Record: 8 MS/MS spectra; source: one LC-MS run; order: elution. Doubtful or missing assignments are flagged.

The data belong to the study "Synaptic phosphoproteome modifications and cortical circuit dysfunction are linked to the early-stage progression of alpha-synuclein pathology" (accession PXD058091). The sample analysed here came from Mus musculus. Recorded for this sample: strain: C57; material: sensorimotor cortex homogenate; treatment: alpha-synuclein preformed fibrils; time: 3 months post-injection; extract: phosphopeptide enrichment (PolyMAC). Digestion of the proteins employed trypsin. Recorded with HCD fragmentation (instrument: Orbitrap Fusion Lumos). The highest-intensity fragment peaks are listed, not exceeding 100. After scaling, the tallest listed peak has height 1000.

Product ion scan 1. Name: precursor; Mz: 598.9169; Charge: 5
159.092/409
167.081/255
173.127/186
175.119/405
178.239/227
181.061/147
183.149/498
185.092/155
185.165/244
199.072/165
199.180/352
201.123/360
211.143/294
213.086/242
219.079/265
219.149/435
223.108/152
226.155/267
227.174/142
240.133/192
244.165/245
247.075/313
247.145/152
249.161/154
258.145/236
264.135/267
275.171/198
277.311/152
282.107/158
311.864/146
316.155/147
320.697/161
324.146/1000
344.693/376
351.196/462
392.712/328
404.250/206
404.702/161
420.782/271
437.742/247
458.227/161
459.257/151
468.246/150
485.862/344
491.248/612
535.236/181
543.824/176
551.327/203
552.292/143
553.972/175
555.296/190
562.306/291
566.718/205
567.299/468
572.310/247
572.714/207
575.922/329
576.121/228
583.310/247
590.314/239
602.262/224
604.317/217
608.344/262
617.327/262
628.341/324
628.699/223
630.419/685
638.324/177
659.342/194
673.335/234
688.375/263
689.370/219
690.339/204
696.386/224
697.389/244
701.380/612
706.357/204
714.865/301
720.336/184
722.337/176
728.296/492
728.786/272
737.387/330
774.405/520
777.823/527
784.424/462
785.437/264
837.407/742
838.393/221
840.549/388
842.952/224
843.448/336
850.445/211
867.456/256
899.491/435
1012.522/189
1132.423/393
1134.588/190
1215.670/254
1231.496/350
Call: KPLPDHVSIVEPKDEILPTT(ph)PISEQK - probable
Calculated mass: 2989.5413 Da | Taxon: Mus musculus
Marked peaks:
275.171 → y2
491.248 → y4
701.380 → y6
351.196 → y6^2
706.357 → y18^3
226.155 → b2
551.327 → b5
688.375 → b6
344.693 → b6^2
437.742 → b8^2
543.824 → b10^2
1215.670 → b11
608.344 → b11^2
842.952 → b15^2
562.306 → b15^3
899.491 → b16^2
258.145 → y2-17
784.424 → y7-98
392.712 → y7-98^2
458.227 → internal ISEQ
583.310 → internal PKDEI
843.448 → b15^2 M+1

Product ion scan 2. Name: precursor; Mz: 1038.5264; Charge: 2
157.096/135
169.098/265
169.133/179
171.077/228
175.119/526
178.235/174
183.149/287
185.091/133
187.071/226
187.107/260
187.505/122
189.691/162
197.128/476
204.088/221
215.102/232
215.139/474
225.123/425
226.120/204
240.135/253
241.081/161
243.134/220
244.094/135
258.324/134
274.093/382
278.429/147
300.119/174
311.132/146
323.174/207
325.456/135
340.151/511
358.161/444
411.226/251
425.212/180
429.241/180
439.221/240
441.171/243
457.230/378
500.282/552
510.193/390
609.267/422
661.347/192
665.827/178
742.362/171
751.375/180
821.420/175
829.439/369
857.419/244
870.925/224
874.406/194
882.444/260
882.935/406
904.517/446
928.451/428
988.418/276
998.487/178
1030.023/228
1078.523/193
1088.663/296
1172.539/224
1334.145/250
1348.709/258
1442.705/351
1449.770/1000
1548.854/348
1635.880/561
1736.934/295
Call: DSHTSVTMEALLYKPIDR - confident
Calculated mass: 2075.0357 Da | Taxon: Mus musculus
Marked peaks:
175.119 → y1
500.282 → y4
904.517 → y7
1088.663 → y9
1348.709 → y11
1449.770 → y12
1548.854 → y13
1635.880 → y14
1736.934 → y15
441.171 → b4
988.418 → b9
1172.539 → b11
510.193 → b5-18
609.267 → b6-18
1030.023 → p-17^2
425.212 → internal HTSV

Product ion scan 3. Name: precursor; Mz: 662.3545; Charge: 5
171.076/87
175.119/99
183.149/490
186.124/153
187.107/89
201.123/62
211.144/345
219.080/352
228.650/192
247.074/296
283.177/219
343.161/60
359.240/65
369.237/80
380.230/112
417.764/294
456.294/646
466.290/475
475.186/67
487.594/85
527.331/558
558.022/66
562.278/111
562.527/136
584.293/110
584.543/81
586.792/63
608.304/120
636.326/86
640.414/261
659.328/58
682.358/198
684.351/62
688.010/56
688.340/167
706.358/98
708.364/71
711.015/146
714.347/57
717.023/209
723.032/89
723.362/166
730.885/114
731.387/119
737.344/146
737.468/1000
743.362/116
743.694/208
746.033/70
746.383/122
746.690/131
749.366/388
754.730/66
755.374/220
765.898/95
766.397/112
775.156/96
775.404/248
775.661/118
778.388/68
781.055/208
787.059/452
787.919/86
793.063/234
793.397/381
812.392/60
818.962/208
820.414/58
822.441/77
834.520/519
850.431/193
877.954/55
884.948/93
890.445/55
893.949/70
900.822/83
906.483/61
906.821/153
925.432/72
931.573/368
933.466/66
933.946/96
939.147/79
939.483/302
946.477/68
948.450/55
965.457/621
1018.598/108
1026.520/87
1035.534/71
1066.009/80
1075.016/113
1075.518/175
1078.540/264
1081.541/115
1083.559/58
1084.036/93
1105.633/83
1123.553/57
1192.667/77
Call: LPPGKPGVGDVSRPFS(ph)PPIHSSSPPPIAPLAR - likely or LPPGKPGVGDVS(ph)RPFSPPIHSSSPPPIAPLAR - unlikely
Positional isomers that this scan does not fully resolve.
Taxon: Mus musculus
Marked peaks (best match):
175.119 → y1
359.240 → y3
456.294 → y4
228.650 → y4^2
527.331 → y5
640.414 → y6
737.468 → y7
369.237 → y7^2
834.520 → y8
417.764 → y8^2
931.573 → y9
466.290 → y9^2
1018.598 → y10
1105.633 → y11
1192.667 → y12
818.962 → y16^2
939.147 → y27^3
211.144 → b2
884.948 → b17^2
933.466 → b18^2
793.063 → b23^3
893.949 → y17-17^2
183.149 → a2
283.177 → internal PGK
380.230 → internal PPGK
793.397 → b23^3 M+1
Another precursor seems to contribute: DMIDLEANFEK, 2+, precursor 662.81. Ions: b2 247.074, b4 475.186, y5 608.304, y6 737.344, y7 850.431, y8 965.457, y9 1078.540

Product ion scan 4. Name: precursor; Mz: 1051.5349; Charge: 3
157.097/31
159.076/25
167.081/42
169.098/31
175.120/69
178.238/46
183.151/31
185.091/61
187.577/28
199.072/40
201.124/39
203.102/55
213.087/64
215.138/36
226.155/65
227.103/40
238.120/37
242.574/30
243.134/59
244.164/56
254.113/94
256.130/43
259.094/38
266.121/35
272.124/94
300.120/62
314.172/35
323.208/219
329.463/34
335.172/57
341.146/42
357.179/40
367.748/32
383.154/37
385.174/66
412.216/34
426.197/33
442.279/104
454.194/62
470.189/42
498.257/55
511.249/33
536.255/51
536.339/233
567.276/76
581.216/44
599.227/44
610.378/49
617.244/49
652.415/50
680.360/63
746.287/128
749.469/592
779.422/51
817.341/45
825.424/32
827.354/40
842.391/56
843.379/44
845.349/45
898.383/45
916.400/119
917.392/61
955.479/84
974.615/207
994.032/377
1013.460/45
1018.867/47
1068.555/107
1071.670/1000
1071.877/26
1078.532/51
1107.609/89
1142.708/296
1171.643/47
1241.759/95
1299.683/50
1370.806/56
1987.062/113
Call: TTSVS(ph)PSAELLPDSTSEEVAPPKPPLPGIR - likely or TTS(ph)VSPSAELLPDSTSEEVAPPKPPLPGIR - unlikely
Positional isomers that this scan does not fully resolve.
Marked peaks (best match):
175.120 → y1
442.279 → y4
652.415 → y6
749.469 → y7
974.615 → y9
1071.670 → y10
536.339 → y10^2
1142.708 → y11
1241.759 → y12
1370.806 → y13
1987.062 → y19
994.032 → y19^2
1171.643 → y22^2
203.102 → b2
185.091 → b2-18
272.124 → b3-18
842.391 → b9-98
955.479 → b10-98
1068.555 → b11-98
1018.867 → p-98^3
159.076 → internal SA
169.098 → internal AP
213.087 → internal PD
215.138 → internal EL-28
226.155 → internal PK
238.120 → internal PSA-18
243.134 → internal EL
256.130 → internal PSA
259.094 → internal EE
300.120 → internal PDS
314.172 → internal AEL
323.208 → internal PPK
385.174 → internal PSAE
498.257 → internal PSAEL
617.244 → internal PDSTSE

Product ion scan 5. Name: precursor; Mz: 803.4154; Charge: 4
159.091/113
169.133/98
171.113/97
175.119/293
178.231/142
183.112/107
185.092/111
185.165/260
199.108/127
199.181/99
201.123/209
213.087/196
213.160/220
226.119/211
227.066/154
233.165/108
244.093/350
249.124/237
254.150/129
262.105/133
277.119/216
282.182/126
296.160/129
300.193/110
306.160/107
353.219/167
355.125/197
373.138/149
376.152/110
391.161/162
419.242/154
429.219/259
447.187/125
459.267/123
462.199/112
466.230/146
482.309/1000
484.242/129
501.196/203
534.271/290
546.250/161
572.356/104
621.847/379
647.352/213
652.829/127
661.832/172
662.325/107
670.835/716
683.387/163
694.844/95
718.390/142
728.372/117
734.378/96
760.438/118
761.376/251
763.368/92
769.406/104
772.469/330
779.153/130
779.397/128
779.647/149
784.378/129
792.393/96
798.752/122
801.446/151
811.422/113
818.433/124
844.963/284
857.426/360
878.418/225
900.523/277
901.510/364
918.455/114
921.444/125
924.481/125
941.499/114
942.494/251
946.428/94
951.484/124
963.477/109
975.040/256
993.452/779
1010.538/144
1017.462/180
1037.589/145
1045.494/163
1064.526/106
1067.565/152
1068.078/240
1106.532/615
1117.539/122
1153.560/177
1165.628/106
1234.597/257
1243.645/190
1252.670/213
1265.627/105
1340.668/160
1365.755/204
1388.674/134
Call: VISAPVSDATPDYAVVTALPPTSTPPT(ph)PPLR - probable
Calculated mass: 3209.6261 Da | Taxon: Mus musculus
Marked peaks:
175.119 → y1
482.309 → y4
857.426 → y7
429.219 → y7^2
1045.494 → y9
1340.668 → y12
670.835 → y12^2
213.160 → b2
300.193 → b3
769.406 → b8
941.499 → b10
1153.560 → b12
621.847 → y12-98^2
661.832 → y12-18^2
662.325 → y12-17^2
282.182 → b3-18
353.219 → b4-18
185.165 → a2
296.160 → internal PPT
376.152 → internal PDY
447.187 → internal PDYA
484.242 → internal PPTST

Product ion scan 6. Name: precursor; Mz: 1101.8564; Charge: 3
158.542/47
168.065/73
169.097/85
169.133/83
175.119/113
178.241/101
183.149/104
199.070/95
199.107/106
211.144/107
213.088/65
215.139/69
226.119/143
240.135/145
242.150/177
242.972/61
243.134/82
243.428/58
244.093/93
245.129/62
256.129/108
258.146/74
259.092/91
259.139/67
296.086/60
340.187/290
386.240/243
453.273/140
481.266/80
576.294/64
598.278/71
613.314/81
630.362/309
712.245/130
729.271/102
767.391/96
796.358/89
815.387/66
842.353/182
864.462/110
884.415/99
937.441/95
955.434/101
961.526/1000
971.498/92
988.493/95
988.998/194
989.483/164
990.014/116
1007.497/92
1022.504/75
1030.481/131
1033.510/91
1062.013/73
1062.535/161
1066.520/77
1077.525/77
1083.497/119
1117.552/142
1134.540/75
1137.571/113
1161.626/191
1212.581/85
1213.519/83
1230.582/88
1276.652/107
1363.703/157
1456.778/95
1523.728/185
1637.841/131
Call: AS(ph)TDNEELLQFPLELC(cam)SDSLPPHPFPAAK - possible or AST(ph)DNEELLQFPLELC(cam)SDSLPPHPFPAAK - unlikely
Positional isomers that this scan does not fully resolve.
Taxon: Mus musculus
Marked peaks (best match):
386.240 → y4
630.362 → y6
864.462 → y8
961.526 → y9
481.266 → y9^2
1161.626 → y11
1276.652 → y12
1363.703 → y13
1523.728 → y14
988.493 → y18^2
1022.504 → y27^3
1117.552 → y20-17^2
729.271 → b7-98
842.353 → b8-98
955.434 → b9-98
1083.497 → b10-98
1230.582 → b11-98
240.135 → internal PAA
340.187 → internal PLE
453.273 → internal PLEL
576.294 → internal PPHPF
988.998 → y18^2 M+1

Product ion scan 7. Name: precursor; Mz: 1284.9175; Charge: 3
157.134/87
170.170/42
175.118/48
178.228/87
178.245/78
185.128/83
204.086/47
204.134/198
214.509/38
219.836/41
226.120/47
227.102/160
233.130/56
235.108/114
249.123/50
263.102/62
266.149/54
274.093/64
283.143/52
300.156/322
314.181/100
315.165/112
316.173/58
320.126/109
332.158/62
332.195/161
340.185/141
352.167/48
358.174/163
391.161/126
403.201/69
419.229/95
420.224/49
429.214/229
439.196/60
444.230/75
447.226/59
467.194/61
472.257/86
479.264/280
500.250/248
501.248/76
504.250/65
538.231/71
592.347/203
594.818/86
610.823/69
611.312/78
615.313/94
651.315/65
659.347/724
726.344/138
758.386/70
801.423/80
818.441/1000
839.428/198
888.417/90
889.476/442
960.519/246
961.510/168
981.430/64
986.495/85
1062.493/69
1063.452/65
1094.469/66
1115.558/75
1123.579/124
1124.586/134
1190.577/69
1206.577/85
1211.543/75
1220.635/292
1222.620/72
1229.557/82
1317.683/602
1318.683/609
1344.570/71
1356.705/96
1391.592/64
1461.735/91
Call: IADFGFSNEFTFGNKLDT(ph)FC(cam)GSPPYAAPELFQGK - likely or IADFGFSNEFTFGNKLDTFC(cam)GS(ph)PPYAAPELFQGK - unlikely or IADFGFSNEFT(ph)FGNKLDTFC(cam)GSPPYAAPELFQGK - unlikely
Positional isomers that this scan does not fully resolve.
Taxon: Mus musculus
Marked peaks (best match):
204.134 → y2
332.195 → y3
479.264 → y4
592.347 → y5
818.441 → y7
889.476 → y8
960.519 → y9
1123.579 → y10
1220.635 → y11
610.823 → y11^2
1317.683 → y12
659.347 → y12^2
1461.735 → y14
185.128 → b2
300.156 → b3
447.226 → b4
504.250 → b5
651.315 → b6
981.430 → b9
1229.557 → b11
314.181 → y3-18
315.165 → y3-17
801.423 → y7-17
472.257 → y9-17^2
429.214 → b4-18
1211.543 → b11-18
157.134 → a2
419.229 → a4
227.102 → internal PE
235.108 → internal FS
249.123 → internal FT
263.102 → internal DF
320.126 → internal DFG
340.185 → internal PEL
352.167 → internal FGF
391.161 → internal NEF
403.201 → internal PYAA
439.196 → internal FGFS
467.194 → internal DFGF
500.250 → internal PPYAA
538.231 → internal KLDT(ph)
615.313 → internal PELFQ
1124.586 → y10 M+1
1318.683 → y12 M+1

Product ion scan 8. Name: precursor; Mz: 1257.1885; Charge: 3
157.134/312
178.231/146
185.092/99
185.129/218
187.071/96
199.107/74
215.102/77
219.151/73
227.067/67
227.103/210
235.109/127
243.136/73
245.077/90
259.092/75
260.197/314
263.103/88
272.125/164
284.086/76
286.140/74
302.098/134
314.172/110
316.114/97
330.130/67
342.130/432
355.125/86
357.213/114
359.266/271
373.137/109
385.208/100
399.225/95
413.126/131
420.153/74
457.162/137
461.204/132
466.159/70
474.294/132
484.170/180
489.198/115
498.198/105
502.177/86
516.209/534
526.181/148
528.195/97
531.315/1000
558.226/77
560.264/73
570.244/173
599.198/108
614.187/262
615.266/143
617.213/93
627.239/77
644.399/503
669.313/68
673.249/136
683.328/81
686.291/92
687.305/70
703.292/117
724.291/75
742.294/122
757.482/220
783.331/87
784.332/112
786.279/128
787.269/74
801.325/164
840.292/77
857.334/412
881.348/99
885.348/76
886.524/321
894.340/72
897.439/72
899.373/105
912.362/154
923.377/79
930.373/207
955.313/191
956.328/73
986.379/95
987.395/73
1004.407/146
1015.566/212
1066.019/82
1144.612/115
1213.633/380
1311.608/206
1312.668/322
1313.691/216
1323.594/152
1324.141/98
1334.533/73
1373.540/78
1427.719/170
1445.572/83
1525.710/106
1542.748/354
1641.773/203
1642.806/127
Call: ALENGEADEPS(ph)FSDPEDFVDDVS(ph)EEELLGDVLK - possible or ALENGEADEPSFS(ph)DPEDFVDDVS(ph)EEELLGDVLK - possible
Positional isomers that this scan does not fully resolve.
Taxon: Mus musculus
Marked peaks (best match):
260.197 → y2
359.266 → y3
474.294 → y4
531.315 → y5
644.399 → y6
757.482 → y7
886.524 → y8
1015.566 → y9
1144.612 → y10
1311.608 → y11
1525.710 → y13
185.129 → b2
314.172 → b3
1213.633 → y11-98
1427.719 → y13-98
1542.748 → y14-98
912.362 → b9-17
157.134 → a2
272.125 → internal GDV
286.140 → internal LGD
316.114 → internal EAD
330.130 → internal VDD
342.130 → internal DEP
373.137 → internal GEAD
385.208 → internal LGDV
399.225 → internal LLGD
489.198 → internal PEDF
614.187 → internal PS(ph)FSD
703.292 → internal PEDFVD